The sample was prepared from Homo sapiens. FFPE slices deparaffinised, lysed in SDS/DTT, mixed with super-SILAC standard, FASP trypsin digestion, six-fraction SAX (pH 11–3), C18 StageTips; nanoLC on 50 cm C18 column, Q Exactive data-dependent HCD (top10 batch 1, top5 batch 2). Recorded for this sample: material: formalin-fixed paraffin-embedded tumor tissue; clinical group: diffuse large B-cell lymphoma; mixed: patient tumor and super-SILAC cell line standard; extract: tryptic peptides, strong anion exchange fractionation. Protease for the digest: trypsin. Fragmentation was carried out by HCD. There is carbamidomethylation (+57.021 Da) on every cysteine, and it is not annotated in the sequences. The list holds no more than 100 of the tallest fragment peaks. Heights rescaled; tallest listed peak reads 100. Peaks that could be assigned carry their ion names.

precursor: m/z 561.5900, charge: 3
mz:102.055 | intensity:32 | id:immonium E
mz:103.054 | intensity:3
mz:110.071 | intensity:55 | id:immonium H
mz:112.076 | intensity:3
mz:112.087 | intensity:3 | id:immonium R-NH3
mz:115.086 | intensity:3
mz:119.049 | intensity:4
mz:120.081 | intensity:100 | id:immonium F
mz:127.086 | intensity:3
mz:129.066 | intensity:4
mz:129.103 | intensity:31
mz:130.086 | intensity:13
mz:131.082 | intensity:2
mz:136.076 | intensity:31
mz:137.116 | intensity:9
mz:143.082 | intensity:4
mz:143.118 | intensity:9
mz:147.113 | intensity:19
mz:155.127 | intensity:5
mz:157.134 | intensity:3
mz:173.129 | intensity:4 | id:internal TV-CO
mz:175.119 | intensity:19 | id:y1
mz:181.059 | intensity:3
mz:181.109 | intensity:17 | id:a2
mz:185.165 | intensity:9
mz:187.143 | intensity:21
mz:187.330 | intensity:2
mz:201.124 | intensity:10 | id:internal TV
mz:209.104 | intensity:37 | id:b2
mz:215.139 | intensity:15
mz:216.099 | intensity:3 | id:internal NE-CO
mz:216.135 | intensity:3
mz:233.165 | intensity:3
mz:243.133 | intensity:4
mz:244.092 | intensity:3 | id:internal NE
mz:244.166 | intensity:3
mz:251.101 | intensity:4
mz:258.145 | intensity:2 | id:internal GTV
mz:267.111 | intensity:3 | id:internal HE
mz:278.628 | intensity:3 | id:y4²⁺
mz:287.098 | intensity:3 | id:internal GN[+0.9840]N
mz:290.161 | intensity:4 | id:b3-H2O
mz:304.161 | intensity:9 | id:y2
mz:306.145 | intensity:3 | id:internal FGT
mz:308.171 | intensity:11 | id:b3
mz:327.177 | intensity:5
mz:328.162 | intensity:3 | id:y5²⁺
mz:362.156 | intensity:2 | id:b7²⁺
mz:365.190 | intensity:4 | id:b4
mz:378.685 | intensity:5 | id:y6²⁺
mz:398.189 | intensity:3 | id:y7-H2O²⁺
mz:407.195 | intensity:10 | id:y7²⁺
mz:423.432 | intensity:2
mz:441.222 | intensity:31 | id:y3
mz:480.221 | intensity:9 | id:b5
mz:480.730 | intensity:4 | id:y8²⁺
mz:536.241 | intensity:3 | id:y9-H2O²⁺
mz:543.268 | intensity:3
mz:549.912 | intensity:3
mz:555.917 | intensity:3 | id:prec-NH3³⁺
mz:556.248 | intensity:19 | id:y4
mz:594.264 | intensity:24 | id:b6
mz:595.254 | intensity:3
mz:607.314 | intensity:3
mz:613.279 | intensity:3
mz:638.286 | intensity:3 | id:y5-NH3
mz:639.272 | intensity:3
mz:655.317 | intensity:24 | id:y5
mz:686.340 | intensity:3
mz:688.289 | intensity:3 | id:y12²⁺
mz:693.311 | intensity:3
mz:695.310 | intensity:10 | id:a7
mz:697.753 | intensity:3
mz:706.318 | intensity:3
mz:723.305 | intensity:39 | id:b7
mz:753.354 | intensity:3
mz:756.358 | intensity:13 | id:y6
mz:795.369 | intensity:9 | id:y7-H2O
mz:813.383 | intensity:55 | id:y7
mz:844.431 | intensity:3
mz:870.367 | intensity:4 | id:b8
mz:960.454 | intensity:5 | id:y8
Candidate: HAVGN[+0.9840]NEFGTVDHER
Confidence: good, 90%
Could also be: HAVGNN[+0.9840]EFGTVDHER - speculative, 5%
These differ only in where the modification sits.
Theoretical neutral mass: 1681.7445 Da
Cleavages seen: 13 of 14
Protein match: [Pyruvate dehydrogenase [acetyl-transferring]]-phosphatase 1, mitochondrial (PDP1, Q9P0J1)
Residues: 485-499
Species: Homo sapiens
Precursor neutral mass: 1681.748 Da